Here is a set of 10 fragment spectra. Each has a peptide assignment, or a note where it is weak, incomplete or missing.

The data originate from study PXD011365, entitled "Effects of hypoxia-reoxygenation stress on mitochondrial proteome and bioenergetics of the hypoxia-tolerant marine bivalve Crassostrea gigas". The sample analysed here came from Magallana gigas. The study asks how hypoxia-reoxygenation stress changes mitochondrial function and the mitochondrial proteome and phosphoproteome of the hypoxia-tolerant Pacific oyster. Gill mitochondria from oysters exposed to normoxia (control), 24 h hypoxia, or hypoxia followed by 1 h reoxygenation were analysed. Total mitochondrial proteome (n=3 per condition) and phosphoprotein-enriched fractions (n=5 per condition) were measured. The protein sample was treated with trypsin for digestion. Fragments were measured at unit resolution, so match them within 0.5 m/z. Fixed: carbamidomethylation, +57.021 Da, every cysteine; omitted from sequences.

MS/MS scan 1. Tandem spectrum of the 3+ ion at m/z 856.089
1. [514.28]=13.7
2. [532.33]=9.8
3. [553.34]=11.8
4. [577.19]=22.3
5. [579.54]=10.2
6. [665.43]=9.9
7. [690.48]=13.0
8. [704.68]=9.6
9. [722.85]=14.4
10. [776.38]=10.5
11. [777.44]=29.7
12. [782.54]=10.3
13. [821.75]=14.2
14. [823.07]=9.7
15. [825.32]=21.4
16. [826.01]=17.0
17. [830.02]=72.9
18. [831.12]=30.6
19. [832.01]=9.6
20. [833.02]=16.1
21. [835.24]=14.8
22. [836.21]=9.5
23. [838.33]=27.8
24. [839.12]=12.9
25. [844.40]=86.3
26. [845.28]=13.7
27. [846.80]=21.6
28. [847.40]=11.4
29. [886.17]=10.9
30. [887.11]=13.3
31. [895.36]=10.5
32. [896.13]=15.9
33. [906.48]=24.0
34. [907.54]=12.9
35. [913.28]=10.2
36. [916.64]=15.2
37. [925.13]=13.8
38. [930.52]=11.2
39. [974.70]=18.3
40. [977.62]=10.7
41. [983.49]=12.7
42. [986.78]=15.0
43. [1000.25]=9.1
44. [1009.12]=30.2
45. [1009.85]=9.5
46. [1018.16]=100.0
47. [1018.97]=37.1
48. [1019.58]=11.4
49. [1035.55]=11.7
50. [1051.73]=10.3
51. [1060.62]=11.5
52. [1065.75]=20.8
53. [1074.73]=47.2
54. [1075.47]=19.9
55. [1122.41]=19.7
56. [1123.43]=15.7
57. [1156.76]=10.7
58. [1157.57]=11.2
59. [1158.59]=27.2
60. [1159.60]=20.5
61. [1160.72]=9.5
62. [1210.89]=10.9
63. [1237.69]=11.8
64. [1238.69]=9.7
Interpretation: FGTLLSVQHTSGTDSEESIETVTK
Assignment confidence: 0.99
Mods: none; Calculated mass: 2565.2446 Da; Cleavages seen: 13 of 23
Assigned peaks: b5-H2O (514.28); b5 (532.33); y5 (577.19); b13^2 (665.43); y6 (690.48); b14^2 (722.85); y7 (777.44); b17^2 (895.36); y8 (906.48); y8 13C (907.54); y17^2 (925.13); y18^2 (974.70); b9 (983.49); y19-H2O^2 (1009.12); y19^2 (1018.16); y9 (1035.55); y20^2 (1074.73); y10 (1122.41); y10 13C (1123.43); b23^2 (1210.89); y11 (1237.69); y11 13C (1238.69)

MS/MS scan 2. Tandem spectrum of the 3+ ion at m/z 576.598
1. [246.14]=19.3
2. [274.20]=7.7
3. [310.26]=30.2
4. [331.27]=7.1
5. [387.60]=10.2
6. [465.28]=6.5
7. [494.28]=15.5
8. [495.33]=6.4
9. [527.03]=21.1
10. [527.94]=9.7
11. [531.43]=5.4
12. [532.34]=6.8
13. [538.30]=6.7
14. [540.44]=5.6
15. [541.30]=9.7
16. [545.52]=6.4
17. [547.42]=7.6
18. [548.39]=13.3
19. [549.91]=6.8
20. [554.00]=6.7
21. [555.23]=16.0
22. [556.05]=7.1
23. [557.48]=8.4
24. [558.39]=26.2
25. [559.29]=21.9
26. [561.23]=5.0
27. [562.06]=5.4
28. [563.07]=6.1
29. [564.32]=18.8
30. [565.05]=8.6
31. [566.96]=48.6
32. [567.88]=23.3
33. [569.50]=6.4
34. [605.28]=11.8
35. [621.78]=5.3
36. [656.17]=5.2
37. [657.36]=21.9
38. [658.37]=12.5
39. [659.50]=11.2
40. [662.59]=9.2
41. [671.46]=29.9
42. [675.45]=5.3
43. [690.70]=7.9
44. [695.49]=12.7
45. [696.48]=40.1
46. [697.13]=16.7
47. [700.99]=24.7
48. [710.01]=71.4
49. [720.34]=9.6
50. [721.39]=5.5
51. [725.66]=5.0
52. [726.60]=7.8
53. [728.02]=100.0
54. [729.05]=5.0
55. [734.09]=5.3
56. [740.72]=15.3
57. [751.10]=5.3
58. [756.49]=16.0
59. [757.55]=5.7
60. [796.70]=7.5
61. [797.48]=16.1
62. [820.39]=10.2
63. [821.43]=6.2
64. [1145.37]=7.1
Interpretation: CIICEYDVHLDYK
Assignment confidence: 0.99
Mods: only the fixed ones; Calculated mass: 1726.7695 Da; Cleavages seen: 7 of 12
Assigned peaks: a2 (246.14); b2 (274.20); y2 (310.26); y6^2 (387.60); y8^2 or b8^2 (527.03); y4 (538.30); b4 (547.42); y5-H2O (657.36); y10^2 (671.46); y5 (675.45); b11-H2O^2 (700.99); b11^2 (710.01); y11^2 (728.02)

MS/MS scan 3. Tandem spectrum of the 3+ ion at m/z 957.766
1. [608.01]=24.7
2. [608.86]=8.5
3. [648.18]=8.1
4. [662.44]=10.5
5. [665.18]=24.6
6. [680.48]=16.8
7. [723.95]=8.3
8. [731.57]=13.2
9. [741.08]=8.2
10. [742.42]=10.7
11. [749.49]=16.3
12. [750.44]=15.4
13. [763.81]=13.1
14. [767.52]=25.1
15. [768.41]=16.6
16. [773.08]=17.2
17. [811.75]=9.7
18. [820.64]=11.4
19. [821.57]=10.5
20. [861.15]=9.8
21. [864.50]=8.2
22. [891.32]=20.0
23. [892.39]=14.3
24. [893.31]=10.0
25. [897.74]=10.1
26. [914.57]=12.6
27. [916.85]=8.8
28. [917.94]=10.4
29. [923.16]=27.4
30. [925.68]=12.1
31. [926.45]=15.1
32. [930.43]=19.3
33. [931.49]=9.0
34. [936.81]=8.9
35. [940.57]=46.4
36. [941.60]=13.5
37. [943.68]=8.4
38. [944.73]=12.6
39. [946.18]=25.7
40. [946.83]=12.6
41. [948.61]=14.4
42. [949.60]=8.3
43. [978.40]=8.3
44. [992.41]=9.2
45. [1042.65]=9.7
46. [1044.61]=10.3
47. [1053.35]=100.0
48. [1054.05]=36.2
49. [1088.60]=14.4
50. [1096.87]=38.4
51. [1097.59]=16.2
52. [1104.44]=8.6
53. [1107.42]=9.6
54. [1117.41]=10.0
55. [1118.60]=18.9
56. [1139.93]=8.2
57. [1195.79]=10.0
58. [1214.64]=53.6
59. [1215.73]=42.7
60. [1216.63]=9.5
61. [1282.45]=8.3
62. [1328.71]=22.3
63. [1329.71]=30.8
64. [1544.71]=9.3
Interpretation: QTTDSFSPGTGSMM[+15.9949]VNPYPDFFTSLK
Assignment confidence: 0.45
Other possibilities: QTTDSFSPGTGSM[+15.9949]MVNPYPDFFTSLK, probability 0.40
Assigned peaks for the first candidate: y10^2 (608.01); b6-H2O (662.44); y11^2 (665.18); b6 (680.48); y6 (742.42); b7-H2O (749.49); b7 (767.52); b16-H2O^2 (820.64); b8 (864.50); y16^2 (925.68); y19^2 (1053.35); y20^2 (1096.87); y10 (1214.64); y10 13C (1215.73); y11 (1328.71)

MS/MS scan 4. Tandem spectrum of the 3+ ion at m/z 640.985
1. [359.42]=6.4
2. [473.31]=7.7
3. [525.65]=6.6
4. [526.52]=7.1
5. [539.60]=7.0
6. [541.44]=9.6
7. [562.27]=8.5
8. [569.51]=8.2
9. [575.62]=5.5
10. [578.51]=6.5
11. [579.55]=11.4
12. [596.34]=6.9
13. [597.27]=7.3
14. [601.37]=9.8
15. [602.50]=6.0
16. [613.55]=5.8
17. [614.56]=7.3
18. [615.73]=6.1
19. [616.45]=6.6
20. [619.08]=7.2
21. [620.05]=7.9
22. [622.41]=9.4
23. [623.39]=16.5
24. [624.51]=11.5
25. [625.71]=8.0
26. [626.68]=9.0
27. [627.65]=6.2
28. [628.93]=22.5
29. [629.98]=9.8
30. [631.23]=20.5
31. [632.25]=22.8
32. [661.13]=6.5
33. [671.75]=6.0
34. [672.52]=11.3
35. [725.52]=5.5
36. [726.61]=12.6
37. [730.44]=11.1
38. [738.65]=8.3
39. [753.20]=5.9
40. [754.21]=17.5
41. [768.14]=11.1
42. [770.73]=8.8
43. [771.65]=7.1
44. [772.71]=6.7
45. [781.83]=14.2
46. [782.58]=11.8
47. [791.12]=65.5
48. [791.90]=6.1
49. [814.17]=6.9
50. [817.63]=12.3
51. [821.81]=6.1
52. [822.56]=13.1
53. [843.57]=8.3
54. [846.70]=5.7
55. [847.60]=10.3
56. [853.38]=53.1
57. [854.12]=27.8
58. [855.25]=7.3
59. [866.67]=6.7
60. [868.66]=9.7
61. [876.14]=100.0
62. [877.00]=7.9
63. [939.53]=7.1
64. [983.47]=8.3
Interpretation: GIGIEDADHGLLEQNPSR
Assignment confidence: 0.99
Mods: none; Calculated mass: 1919.9337 Da; Cleavages seen: 8 of 17
Assigned peaks: y4 (473.31); b12^2 (596.34); y5 (601.37); y13^2 (726.61); y6 (730.44); b15^2 or y14-H2O^2 (781.83); y14^2 (791.12); y7 (843.57); y15^2 (847.60); y16^2 (876.14); y8-NH3 (939.53)

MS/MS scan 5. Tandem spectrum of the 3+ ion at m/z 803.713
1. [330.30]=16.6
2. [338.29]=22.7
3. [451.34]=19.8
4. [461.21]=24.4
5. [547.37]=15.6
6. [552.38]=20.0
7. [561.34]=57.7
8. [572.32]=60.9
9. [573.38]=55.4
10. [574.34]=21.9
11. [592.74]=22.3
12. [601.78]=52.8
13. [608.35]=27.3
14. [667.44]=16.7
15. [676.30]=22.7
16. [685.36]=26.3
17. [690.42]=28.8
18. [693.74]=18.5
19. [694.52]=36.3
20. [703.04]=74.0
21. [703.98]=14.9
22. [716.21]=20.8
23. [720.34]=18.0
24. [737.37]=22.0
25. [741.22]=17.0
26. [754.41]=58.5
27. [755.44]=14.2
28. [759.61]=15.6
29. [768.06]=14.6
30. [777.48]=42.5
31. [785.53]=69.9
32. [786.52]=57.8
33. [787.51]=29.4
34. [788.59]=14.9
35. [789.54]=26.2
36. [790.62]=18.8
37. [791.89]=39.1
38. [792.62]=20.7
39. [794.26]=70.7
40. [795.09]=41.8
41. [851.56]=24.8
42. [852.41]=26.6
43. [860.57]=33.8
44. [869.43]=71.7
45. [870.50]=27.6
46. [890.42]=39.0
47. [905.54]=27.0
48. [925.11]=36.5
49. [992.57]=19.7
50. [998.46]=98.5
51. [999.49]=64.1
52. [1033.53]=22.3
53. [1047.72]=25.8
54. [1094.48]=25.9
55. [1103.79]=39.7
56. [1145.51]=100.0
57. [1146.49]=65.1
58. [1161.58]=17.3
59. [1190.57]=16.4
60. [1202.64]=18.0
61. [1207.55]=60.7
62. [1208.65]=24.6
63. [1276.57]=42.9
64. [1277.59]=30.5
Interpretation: YTASNNDNVDLPISQSEPIM[+15.9949]GK
Assignment confidence: 0.90
Mods: oxidation on M20; Calculated mass: 2408.1166 Da; Cleavages seen: 9 of 21; Source protein: Protein VPRBP (CGI_10027448, K1Q5P2)
Assigned peaks: y5 (561.34); y11^2 (601.78); y6 (690.42); y13^2 (716.21); y7 (777.48); b16-H2O^2 (851.56); b16^2 (860.57); y8 (905.54); b17^2 (925.11); y9 (992.57); b10 (1094.48); b20^2 (1103.79); y11 (1202.64); b11 (1207.55); b11 13C (1208.65)

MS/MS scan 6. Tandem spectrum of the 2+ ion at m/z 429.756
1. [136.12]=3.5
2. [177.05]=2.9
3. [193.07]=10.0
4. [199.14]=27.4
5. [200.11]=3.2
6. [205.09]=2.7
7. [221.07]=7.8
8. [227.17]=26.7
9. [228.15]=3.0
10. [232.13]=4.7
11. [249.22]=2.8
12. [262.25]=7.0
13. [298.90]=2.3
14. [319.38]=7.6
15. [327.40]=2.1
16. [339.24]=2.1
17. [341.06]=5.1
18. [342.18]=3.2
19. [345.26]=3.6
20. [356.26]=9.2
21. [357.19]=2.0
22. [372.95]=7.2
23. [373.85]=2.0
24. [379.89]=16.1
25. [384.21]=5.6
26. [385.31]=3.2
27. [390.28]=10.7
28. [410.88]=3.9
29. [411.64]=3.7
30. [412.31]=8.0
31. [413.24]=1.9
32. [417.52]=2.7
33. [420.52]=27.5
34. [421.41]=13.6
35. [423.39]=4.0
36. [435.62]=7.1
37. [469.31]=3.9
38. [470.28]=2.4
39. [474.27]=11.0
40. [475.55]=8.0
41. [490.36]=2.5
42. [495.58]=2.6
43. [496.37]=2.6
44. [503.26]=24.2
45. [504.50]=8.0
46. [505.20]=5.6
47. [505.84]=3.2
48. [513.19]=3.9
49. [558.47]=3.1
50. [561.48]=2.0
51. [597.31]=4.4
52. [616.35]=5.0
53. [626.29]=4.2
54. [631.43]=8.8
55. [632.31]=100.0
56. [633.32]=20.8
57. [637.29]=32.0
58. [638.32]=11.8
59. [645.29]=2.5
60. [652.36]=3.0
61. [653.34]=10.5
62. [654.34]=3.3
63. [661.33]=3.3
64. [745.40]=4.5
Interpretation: ILELQSR
Assignment confidence: 0.95
Mods: none; Calculated mass: 857.4971 Da; Cleavages seen: 5 of 6
Assigned peaks: a2 (199.14); b2 (227.17); y2 (262.25); b3 (356.26); b3 13C (357.19); y3 (390.28); b4 (469.31); y4 (503.26); b5 (597.31); y5 (632.31); y5 13C (633.32); y6 (745.40)

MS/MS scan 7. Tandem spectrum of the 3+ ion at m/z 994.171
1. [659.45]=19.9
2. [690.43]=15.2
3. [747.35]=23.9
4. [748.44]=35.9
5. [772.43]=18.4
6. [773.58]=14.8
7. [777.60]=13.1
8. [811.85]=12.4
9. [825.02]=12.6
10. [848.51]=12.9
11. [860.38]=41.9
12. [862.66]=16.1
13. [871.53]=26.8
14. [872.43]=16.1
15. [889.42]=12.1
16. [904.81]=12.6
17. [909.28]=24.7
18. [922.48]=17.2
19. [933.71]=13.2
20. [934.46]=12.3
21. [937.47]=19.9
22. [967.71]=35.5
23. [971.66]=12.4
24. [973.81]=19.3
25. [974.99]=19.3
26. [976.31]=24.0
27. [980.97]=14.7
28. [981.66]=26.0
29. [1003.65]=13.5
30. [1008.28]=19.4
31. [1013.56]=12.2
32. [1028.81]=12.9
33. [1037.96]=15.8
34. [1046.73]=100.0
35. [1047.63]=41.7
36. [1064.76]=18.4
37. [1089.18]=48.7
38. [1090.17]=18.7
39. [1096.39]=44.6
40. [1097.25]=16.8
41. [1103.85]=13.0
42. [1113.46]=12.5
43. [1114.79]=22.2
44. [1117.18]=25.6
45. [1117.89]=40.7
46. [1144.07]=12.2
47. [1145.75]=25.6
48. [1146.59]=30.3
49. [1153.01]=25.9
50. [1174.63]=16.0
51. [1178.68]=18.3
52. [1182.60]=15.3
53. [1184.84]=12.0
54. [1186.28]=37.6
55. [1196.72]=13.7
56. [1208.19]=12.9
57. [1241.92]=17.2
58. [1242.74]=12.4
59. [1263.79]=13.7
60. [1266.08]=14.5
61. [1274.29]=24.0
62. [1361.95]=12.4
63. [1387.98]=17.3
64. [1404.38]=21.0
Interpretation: SYSPELIVLPYLDSASAGQEIGSWIER
Assignment confidence: 0.90
Mods: none; Calculated mass: 2979.4866 Da; Cleavages seen: 7 of 26; Source protein: ATP-dependent (S)-NAD(P)H-hydrate dehydratase (A0A8W8LG65)
Assigned peaks: y5 (690.43); y6 (747.35); b7-H2O (772.43); b15^2 (825.02); y7 (860.38); b8 (889.42); y19^2 (1046.73); y20^2 (1096.39); b21^2 (1117.89); y10 (1174.63)

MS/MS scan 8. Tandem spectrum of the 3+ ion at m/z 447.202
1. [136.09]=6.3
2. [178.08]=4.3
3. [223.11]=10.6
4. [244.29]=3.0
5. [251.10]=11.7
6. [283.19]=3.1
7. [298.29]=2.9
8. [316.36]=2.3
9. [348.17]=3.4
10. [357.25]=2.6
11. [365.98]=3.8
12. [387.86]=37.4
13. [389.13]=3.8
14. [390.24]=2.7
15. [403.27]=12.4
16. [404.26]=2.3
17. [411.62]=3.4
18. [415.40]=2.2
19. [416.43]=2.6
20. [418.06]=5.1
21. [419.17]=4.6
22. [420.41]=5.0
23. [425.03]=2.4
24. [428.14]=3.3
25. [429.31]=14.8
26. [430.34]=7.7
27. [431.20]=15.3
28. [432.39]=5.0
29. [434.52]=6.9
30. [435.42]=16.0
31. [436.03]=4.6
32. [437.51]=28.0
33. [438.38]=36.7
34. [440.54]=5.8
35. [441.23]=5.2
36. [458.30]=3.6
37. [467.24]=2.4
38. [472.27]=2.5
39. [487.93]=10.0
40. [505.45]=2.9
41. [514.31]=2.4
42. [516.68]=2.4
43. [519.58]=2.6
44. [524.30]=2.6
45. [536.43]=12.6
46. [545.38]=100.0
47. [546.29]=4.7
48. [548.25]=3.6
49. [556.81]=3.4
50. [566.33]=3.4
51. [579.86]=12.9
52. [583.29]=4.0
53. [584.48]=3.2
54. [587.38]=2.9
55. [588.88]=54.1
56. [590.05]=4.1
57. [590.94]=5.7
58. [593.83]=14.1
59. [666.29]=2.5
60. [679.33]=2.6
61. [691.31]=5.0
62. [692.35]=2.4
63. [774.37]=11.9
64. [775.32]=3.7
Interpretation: YSDTVPYDHSR
Assignment confidence: 0.99
Mods: none; Calculated mass: 1338.5840 Da; Cleavages seen: 6 of 10
Assigned peaks: a2 (223.11); b2 (251.10); b3 (365.98); y6^2 (387.86); y7^2 (437.51); b4 (467.24); y8^2 (487.93); y4 (514.31); y9-H2O^2 (536.43); y9^2 (545.38); b5 (566.33); y10-H2O^2 (579.86); y10^2 (588.88); y6 (774.37); y6 13C (775.32)

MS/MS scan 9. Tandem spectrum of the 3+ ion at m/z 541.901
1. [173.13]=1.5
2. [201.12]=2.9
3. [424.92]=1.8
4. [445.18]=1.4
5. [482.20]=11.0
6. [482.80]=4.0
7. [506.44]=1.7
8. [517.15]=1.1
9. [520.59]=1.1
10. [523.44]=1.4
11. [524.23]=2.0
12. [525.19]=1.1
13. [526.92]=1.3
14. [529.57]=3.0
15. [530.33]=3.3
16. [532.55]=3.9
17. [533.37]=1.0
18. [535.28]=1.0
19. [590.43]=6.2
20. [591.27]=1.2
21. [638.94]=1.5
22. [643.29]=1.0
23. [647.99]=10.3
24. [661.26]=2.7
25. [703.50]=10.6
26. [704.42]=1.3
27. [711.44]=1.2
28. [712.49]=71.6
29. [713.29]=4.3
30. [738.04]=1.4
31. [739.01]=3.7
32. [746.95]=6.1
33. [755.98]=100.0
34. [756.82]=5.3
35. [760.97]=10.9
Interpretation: ISEDTDDKEEKGEE
Assignment confidence: 0.99
Mods: none; Calculated mass: 1622.6795 Da; Cleavages seen: 6 of 13
Assigned peaks: b2 (201.12); y8^2 (482.20); y10^2 (590.43); y11^2 (647.99); b6 (661.26); y12-H2O^2 (703.50); y12^2 (712.49); b13^2 (739.01); y13-H2O^2 (746.95); y13^2 (755.98)

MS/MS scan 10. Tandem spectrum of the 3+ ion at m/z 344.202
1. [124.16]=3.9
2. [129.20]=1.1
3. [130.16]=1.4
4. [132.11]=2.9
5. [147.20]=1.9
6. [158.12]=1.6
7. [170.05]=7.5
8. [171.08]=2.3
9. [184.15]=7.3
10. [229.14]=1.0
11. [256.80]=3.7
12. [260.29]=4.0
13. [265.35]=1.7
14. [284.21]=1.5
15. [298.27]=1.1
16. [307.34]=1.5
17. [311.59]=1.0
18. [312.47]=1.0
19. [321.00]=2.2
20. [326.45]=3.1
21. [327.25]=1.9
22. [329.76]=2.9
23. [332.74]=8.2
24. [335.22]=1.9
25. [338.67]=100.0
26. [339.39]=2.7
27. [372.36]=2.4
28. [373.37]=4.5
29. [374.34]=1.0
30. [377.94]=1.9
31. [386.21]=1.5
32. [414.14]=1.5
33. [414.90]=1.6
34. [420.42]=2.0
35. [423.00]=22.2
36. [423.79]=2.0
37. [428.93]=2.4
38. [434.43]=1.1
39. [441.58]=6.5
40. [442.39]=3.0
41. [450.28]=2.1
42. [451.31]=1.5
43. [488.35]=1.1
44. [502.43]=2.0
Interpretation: WKVDELLK
Assignment confidence: 0.99
Mods: none; Calculated mass: 1029.5859 Da; Cleavages seen: 4 of 7
Assigned peaks: y2 (260.29); b5^2 (329.76); precursor-H2O^3 (338.67); y3 (373.37); y3 13C (374.34); y7^2 (423.00); y4 (502.43)